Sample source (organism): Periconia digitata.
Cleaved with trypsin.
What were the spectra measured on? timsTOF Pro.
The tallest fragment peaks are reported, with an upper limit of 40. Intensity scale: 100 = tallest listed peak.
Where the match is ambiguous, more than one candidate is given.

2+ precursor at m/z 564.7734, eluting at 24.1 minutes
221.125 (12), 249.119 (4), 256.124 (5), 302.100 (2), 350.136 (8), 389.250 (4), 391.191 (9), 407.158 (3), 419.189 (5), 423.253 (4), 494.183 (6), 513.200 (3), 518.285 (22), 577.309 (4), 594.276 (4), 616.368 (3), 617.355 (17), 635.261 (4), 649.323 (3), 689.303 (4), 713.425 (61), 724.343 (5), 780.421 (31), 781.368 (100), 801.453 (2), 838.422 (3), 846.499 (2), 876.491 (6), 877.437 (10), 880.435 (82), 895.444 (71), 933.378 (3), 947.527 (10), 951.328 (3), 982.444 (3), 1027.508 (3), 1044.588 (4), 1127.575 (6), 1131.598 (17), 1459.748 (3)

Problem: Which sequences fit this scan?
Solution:
1. TFVGGEDYLK (secure, 99%)

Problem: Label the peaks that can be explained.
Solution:
423.253	y3
724.343	y6
781.368	y7
391.191	y7^2
880.435	y8
1027.508	y9
249.119	b2
982.444	b9
649.323	y5-H2O
221.125	a2

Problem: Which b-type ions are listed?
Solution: b2 and b9.

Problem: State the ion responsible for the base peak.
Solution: You are looking at y7 at m/z 781.368, which corresponds to the last 7 residues (GGEDYLK), charge 1+.

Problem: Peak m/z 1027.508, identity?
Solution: m/z 1027.508 = y9; the last 9 residues (FVGGEDYLK), charge 1+.

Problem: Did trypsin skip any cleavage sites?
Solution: Missed cleavages: none.